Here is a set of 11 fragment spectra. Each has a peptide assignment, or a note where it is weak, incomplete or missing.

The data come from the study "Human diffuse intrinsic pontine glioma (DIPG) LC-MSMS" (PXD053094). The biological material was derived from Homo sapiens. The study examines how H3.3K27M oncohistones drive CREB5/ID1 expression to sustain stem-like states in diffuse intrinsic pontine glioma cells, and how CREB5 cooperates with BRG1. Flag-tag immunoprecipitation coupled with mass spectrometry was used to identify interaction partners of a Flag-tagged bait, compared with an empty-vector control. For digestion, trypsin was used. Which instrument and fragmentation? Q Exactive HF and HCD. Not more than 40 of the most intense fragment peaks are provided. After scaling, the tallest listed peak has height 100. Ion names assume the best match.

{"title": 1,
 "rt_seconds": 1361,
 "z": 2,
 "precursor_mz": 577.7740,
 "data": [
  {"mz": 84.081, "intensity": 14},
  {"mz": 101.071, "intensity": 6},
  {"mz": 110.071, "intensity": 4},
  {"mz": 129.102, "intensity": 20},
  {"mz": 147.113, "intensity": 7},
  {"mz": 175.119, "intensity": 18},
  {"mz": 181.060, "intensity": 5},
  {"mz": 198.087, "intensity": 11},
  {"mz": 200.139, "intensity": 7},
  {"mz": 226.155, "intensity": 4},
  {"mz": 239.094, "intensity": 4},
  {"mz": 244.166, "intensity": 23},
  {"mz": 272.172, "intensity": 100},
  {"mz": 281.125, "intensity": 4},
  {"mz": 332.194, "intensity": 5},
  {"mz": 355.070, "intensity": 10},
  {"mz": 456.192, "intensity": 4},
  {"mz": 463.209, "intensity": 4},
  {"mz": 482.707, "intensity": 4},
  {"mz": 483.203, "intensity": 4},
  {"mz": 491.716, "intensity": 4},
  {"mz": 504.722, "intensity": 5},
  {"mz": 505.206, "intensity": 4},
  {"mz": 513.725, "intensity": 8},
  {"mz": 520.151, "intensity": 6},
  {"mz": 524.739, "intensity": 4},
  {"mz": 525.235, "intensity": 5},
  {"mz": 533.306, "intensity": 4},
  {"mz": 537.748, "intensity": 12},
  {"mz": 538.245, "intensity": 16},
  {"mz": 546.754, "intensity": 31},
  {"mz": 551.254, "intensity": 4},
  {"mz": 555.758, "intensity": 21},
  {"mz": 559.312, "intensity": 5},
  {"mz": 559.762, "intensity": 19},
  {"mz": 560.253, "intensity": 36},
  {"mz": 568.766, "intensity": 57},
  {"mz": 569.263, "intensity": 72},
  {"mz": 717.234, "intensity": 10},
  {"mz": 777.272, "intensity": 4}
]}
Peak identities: no ion series assigned
Hits: no peptide assigned

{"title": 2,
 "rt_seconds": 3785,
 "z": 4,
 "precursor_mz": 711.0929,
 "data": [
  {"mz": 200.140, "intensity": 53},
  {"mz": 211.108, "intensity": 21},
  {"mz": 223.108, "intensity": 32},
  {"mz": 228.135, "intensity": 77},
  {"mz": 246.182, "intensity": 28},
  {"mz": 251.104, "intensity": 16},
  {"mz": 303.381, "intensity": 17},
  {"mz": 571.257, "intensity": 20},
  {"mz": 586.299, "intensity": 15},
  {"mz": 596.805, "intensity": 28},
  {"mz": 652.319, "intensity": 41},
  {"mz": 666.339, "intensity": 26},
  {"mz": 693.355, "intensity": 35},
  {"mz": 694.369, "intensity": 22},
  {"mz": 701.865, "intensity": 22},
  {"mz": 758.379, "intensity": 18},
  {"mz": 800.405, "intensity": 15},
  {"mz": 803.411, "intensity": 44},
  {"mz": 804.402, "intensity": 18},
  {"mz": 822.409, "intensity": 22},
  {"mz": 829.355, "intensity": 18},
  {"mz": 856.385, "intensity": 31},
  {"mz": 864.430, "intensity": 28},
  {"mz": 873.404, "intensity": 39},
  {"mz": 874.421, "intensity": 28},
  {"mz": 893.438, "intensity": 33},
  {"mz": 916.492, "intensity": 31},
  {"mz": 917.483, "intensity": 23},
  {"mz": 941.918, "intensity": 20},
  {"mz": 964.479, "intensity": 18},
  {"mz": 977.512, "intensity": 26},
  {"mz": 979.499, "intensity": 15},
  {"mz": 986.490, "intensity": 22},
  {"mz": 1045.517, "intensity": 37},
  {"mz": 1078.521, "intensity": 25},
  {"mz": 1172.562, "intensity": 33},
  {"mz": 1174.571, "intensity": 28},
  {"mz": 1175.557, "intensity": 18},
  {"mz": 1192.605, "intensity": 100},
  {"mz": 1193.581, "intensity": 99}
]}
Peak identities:
* 586.299 = y5+
* 758.379 = y7+ +TA
* 873.404 = y8+ +D
* 986.490 = y9+ +L
* 1172.562 = y11+ +DA
* 864.430 = y25+++
* 893.438 = y26+++ +S
* 251.104 = b2+ +YS
* 856.385 = y8-NH3+
* 223.108 = a2+
Hits:
1. YSVLQQHAEAN[+0.9840]GVDGVDALDTASHTNK: 0.65
2. YSVLQQHAEANGVDGVDALDTASHTNK isolated at M+1: 0.25

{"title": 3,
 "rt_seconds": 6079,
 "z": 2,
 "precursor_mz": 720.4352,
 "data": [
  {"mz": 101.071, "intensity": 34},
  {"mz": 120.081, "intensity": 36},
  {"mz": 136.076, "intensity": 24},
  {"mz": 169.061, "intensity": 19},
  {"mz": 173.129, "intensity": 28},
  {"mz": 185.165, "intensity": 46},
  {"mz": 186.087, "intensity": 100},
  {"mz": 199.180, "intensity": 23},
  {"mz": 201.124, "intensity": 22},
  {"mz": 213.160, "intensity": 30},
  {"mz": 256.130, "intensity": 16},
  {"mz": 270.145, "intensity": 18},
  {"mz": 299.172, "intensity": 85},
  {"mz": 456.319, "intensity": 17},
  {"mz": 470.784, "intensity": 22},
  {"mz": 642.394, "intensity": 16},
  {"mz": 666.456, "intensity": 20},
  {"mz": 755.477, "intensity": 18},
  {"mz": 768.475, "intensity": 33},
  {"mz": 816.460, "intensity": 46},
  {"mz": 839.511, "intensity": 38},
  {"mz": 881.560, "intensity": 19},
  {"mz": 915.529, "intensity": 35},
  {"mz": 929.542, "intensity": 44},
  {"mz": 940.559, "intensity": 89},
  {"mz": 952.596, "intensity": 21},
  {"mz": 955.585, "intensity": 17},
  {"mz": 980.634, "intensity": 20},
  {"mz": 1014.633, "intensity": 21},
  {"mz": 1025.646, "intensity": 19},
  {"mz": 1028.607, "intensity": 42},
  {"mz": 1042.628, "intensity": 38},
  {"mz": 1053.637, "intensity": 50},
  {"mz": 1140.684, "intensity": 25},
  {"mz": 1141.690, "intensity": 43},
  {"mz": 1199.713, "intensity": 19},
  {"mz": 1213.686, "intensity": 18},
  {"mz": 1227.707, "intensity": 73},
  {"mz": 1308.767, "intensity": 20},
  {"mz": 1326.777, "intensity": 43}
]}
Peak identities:
* 642.394 = y6+
* 816.460 = y8+ +SS
* 915.529 = y9+ +V
* 1028.607 = y10+ +I
* 1213.686 = y12+ +GQ
* 1326.777 = y13+ +I
* 1308.767 = y13-H2O+
* 199.180 = a2+
* 101.071 = imm(Q)
Hits:
1. LIGQIVSSIT[-18.0106]ASLR: 0.20
2. LIGQIVSSITAS[-18.0106]LR: 0.15
The fragments leave the site open.

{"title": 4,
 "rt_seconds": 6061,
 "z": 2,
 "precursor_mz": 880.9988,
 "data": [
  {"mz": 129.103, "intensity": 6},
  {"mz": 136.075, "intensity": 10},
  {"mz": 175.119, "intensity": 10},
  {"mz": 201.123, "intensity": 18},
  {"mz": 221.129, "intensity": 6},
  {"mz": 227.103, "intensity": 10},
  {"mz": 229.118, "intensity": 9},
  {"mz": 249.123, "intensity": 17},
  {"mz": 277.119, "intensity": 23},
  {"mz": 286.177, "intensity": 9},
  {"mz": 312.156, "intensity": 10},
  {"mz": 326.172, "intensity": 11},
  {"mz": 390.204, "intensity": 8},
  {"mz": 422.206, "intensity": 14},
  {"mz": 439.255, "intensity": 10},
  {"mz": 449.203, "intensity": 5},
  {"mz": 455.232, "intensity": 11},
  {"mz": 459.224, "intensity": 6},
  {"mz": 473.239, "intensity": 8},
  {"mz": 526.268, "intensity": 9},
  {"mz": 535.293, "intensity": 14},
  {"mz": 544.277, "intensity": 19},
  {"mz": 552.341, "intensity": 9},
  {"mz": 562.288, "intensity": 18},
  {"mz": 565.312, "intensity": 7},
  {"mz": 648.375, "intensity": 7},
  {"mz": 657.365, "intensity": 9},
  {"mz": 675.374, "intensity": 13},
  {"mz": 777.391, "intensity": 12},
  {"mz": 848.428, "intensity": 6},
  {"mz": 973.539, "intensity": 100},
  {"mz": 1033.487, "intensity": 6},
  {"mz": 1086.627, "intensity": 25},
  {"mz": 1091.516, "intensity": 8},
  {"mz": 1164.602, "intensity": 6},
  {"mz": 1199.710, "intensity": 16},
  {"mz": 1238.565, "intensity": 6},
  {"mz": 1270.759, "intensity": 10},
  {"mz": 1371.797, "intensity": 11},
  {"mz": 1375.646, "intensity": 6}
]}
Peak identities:
* 422.206 = y3+ +C[+71.0371]TK
* 535.293 = y4+ +L
* 648.375 = y5+ +I
* 973.539 = y8+ +PEV
* 1086.627 = y9+ +I
* 1199.710 = y10+ +L
* 1270.759 = y11+ +A
* 1371.797 = y12+ +T
* 277.119 = b2+ +EF
* 390.204 = b3+ +I
* 562.288 = b5+ +TA
* 675.374 = b6+ +L
* 129.103 = y1-H2O+
* 473.239 = b4-H2O+
* 544.277 = b5-H2O+
* 657.365 = b6-H2O+
* 249.123 = a2+
* 201.123 = internal EV-CO
* 227.103 = internal PE
* 229.118 = internal EV
* 286.177 = internal ITA
* 326.172 = internal PEV
* 439.255 = internal IPEV
* 552.341 = internal PEVIL
Hits:
1. EFITALIPEVILC[+71.0371]TK: 0.75

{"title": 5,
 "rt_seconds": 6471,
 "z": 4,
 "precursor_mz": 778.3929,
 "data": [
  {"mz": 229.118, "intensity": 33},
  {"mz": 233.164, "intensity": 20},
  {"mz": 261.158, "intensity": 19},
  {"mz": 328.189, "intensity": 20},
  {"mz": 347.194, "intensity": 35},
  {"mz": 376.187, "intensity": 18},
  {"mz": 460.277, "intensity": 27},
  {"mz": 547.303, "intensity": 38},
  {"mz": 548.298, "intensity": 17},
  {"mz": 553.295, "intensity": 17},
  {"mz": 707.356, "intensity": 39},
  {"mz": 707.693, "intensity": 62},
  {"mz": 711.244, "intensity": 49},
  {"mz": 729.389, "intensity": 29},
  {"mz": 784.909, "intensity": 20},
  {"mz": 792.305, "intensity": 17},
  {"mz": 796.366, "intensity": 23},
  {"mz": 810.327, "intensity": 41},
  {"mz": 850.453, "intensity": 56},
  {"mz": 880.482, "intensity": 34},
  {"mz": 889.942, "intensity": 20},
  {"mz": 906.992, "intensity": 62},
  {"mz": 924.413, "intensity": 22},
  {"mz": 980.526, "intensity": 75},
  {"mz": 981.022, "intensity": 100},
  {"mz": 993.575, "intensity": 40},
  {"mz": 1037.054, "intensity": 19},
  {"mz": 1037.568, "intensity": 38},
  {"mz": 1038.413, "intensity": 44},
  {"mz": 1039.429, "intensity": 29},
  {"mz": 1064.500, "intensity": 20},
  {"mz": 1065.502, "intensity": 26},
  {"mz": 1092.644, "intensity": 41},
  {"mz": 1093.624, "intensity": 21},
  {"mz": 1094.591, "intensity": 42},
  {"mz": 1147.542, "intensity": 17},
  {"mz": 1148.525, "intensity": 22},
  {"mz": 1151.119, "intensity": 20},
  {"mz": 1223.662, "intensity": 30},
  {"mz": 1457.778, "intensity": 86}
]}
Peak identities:
* 347.194 = y3+ +AEK
* 460.277 = y4+ +L
* 880.482 = y8+
* 993.575 = y9+ +L
* 1092.644 = y10+ +V
* 1223.662 = y11+ +M
* 1457.778 = y13+ +PH
* 729.389 = y13++
* 850.453 = y15++ +NQ
* 906.992 = y16++ +L
* 980.526 = y17++ +F
* 1037.054 = y18++ +L
* 1094.591 = y19++ +D
* 1151.119 = y20++ +L
* 1148.525 = b10+
* 784.909 = y14-NH3++
* 229.118 = internal EV
* 328.189 = internal VLD
* 376.187 = internal DLF
* 981.022 = y17++ iso1
Hits:
1. M[+15.9949]ASC[+57.0215]LEVLDLFLNQPHMVLSSFVLAEK isolated at M+3: 0.90
Elemental formula: C139H223N33O41S3

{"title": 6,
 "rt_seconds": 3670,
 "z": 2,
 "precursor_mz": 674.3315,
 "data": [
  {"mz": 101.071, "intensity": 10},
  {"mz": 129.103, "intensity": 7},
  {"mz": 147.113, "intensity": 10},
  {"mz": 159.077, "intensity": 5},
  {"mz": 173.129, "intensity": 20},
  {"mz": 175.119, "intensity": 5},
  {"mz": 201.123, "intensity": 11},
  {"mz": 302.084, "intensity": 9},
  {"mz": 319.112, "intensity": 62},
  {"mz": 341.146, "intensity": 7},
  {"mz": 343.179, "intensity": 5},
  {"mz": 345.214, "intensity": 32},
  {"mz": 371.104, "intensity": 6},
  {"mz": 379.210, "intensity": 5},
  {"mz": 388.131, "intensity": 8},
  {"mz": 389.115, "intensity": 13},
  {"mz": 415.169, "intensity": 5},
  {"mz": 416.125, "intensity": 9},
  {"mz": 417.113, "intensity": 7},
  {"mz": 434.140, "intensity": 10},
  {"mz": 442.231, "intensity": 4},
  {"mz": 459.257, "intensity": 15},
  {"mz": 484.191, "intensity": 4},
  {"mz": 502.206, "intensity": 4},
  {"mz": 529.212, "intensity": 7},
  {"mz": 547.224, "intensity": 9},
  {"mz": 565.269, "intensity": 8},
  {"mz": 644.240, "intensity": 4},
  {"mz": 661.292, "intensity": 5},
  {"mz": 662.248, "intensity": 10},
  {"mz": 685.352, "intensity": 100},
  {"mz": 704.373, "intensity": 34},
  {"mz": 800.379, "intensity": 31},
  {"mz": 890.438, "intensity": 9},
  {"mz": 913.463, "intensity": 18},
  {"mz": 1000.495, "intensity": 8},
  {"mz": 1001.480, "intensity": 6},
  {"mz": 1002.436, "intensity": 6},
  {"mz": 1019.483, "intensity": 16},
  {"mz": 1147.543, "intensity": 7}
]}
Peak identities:
* 175.119 = y1+ +R
* 379.210 = y3+ +GF
* 704.373 = y6+ +PVE
* 890.438 = y7+ +E[+57.0215]
* 1019.483 = y8+ +E
* 1147.543 = y9+ +Q
* 201.123 = b2+ +SL
* 565.269 = y9-H2O++
* 173.129 = a2+
* 101.071 = imm(Q)
Hits:
1. SLQEE[+57.0215]PVEGFR: 0.85
Elemental formula: C58H90N16O21

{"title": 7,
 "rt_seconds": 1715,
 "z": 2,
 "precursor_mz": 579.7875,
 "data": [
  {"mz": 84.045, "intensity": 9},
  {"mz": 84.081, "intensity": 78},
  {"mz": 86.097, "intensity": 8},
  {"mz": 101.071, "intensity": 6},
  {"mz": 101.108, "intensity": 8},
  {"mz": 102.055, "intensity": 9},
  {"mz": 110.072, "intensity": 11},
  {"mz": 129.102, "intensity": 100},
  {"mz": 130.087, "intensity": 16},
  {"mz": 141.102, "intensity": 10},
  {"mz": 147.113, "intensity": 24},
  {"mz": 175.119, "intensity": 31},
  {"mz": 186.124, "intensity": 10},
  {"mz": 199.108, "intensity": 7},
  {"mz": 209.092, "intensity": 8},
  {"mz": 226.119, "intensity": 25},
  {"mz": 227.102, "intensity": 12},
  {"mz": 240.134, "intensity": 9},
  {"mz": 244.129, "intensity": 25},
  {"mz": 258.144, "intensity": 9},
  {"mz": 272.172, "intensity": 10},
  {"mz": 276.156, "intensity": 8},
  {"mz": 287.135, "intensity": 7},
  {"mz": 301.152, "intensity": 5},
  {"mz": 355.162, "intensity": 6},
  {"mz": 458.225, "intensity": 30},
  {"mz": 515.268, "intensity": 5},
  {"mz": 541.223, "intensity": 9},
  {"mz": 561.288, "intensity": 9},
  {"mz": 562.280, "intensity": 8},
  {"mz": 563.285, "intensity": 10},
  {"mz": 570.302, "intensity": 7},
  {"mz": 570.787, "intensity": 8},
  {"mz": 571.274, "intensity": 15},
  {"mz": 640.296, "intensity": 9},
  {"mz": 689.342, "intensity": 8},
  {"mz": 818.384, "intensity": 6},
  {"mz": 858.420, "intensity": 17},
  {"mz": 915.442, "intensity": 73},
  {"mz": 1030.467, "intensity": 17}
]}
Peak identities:
* 147.113 = y1+ +K
* 276.156 = y2+ +E
* 561.288 = y4+ +E[+57.0215]V
* 689.342 = y5+ +Q
* 818.384 = y6+ +E
* 915.442 = y7+ +P
* 458.225 = y7++
* 1030.467 = y8+ +D
* 244.129 = b2+ +KD
* 129.102 = y1-H2O+
* 130.087 = y1-NH3+
* 258.144 = y2-H2O+
* 226.119 = b2-H2O+
* 227.102 = b2-NH3+
* 101.108 = a1+
* 570.787 = precursor-H2O++
* 571.274 = precursor-NH3++
* 355.162 = internal PEQ
* 541.223 = internal PEQE[+57.0215]
* 640.296 = internal PEQE[+57.0215]V
* 84.045 = imm(E-H2O)
* 84.081 = imm(K-NH3)
* 101.071 = imm(Q)
* 102.055 = imm(E)
Hits:
1. KDPEQE[+57.0215]VEK: 0.70

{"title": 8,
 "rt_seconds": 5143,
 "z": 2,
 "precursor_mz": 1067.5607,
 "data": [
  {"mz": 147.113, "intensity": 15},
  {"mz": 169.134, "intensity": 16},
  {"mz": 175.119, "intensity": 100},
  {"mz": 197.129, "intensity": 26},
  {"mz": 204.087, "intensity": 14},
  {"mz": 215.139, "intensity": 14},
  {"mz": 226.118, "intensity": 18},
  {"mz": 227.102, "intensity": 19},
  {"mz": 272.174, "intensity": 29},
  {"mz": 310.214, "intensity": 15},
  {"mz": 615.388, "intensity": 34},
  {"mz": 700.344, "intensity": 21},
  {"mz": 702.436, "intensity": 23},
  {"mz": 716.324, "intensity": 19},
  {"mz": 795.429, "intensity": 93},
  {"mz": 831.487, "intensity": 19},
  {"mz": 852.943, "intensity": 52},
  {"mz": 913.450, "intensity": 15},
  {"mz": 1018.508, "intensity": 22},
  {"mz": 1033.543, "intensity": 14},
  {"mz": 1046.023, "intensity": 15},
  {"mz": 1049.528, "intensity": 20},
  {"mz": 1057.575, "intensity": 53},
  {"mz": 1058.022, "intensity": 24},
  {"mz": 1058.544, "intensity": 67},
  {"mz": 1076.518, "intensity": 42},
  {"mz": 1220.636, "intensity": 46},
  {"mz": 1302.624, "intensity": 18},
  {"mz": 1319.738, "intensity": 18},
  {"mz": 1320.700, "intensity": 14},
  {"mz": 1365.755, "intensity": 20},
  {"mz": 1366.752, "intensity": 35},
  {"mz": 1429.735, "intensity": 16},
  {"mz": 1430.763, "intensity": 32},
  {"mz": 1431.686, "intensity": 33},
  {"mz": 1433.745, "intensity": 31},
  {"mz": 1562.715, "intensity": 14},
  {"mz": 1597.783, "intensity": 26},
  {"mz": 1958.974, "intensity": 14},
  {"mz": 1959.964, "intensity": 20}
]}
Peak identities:
* 175.119 = y1+ +R
* 702.436 = y6+
* 831.487 = y7+ +E
* 1057.575 = y9+ +PE
* 1220.636 = y10+ +Y
* 1433.745 = y12+ +NV
* 795.429 = y13++ +R
* 852.943 = y14++ +D
* 700.344 = b5+
* 913.450 = b7+ +NV
* 1076.518 = b8+ +Y
* 1302.624 = b10+ +PE
* 716.324 = b11++ +E
* 1562.715 = b12+ +M
* 1958.974 = b16+
* 272.174 = a2+
* 1058.544 = precursor-NH3++
* 227.102 = internal PE
* 1959.964 = b16+ iso1
Hits:
1. IWEDRNVYPEEMIVALR isolated at M+1: 0.90
Elemental formula: C96H149N25O28S

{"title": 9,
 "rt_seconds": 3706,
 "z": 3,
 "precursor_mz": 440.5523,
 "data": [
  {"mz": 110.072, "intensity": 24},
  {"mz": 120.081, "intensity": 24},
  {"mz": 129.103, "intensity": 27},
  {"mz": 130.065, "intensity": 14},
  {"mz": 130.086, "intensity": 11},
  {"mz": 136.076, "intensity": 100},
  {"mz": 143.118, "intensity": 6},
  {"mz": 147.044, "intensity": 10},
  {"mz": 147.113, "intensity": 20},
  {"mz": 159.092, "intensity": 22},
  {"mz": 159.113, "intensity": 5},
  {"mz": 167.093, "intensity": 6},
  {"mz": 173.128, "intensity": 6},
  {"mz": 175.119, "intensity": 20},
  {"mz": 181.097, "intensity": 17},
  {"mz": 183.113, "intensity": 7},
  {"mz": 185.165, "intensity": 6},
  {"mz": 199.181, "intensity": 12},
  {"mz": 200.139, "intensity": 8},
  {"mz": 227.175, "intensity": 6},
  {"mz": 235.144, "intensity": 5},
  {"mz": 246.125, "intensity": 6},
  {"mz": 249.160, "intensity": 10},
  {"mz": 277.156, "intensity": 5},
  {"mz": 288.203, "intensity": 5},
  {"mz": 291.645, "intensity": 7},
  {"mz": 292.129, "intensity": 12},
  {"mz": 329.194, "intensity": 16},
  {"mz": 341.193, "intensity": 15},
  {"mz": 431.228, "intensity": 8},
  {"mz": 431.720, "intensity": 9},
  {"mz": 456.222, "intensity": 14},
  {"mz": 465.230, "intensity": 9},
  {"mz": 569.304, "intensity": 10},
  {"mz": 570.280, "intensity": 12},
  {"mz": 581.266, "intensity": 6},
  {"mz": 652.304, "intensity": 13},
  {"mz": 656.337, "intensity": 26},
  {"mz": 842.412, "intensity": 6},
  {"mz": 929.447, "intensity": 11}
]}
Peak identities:
* 147.113 = y1+ +K
* 341.193 = y2+ +H[+57.0215]
* 456.222 = y3+ +D
* 569.304 = y4+ +L
* 656.337 = y5+ +S
* 842.412 = y6+ +W
* 929.447 = y7+ +S
* 465.230 = y7++
* 292.129 = b2+ +YQ
* 129.103 = y1-H2O+
* 130.086 = y1-NH3+
* 570.280 = y9-NH3++
* 110.072 = imm(H)
* 136.076 = imm(Y)
* 159.092 = imm(W)
Hits:
1. YQVSWSLDH[+57.0215]K: 0.90
Elemental formula: C60H86N16O18

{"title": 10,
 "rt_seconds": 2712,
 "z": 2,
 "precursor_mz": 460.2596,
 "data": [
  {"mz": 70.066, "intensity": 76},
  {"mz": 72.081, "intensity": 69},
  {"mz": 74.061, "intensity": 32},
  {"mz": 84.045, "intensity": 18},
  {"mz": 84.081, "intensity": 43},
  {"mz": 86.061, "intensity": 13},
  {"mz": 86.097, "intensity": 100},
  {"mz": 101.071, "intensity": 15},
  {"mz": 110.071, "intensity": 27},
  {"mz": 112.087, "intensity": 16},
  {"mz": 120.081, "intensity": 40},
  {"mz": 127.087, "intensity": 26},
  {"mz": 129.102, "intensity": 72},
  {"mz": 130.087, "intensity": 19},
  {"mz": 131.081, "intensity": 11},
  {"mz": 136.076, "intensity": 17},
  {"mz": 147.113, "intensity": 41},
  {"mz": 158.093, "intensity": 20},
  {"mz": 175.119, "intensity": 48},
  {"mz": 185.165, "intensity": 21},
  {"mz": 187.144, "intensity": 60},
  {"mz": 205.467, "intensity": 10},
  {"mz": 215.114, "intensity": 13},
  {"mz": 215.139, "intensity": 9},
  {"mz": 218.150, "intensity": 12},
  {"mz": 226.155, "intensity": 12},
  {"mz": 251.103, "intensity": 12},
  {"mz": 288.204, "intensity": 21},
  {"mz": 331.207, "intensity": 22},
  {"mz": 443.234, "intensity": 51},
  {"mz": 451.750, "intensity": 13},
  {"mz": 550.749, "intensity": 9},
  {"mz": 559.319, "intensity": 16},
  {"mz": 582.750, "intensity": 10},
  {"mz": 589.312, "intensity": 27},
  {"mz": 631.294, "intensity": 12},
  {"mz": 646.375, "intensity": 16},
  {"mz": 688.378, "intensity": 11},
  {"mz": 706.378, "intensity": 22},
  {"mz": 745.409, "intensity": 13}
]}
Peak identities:
* 175.119 = y1+ +R
* 331.207 = y3+ +VG
* 559.319 = y5+ +VE
* 706.378 = y6+ +F
* 589.312 = b4+
* 688.378 = b5+ +V
* 745.409 = b6+ +G
* 158.093 = y1-NH3+
* 215.114 = y2-NH3+
* 443.234 = b3-NH3+
* 451.750 = precursor-NH3++
* 72.081 = imm(V)
* 84.045 = imm(E-H2O)
* 112.087 = imm(R-NH3)
* 120.081 = imm(F)
Hits:
1. [+57.0215]-RFVEVGR: 0.80

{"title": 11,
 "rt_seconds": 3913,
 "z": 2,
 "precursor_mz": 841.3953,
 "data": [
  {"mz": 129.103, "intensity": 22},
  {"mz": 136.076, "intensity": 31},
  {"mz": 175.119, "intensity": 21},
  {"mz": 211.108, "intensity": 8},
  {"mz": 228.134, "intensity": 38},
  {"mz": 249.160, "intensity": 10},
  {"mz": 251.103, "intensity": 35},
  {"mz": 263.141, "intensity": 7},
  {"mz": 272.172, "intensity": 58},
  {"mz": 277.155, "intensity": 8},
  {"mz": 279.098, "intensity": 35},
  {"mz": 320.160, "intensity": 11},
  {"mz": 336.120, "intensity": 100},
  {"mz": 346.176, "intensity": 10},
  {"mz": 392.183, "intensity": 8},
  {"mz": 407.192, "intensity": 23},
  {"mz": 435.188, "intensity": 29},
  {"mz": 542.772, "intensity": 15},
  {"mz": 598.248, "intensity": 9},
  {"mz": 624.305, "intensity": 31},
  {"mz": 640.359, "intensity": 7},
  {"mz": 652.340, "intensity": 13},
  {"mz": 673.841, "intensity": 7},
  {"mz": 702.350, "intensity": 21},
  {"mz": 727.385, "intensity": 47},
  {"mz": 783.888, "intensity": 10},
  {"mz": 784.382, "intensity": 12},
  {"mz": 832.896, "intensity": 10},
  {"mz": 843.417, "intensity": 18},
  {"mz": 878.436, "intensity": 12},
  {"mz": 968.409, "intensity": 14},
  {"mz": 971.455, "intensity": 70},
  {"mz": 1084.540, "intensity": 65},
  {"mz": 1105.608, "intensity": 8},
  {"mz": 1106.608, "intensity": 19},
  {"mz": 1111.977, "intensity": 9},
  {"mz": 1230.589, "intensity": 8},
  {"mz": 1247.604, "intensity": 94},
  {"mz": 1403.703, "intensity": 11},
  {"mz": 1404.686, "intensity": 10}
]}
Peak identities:
* 175.119 = y1+ +R
* 640.359 = y5+
* 727.385 = y6+ +S
* 971.455 = y8+ +ED
* 1084.540 = y9+ +L
* 542.772 = y9++
* 1247.604 = y10+ +Y
* 624.305 = y10++
* 673.841 = y11++ +V
* 1403.703 = y12+ +G
* 702.350 = y12++
* 783.888 = y13++ +Y
* 279.098 = b2+ +DY
* 336.120 = b3+ +G
* 435.188 = b4+ +V
* 598.248 = b5+ +Y
* 251.103 = a2+
* 407.192 = a4+
* 249.160 = internal YL-CO
* 263.141 = internal VY
* 277.155 = internal YL
* 320.160 = internal YGV
* 136.076 = imm(Y)
Hits:
1. DYGVYLEDSGH[+57.0215]TLR: 0.70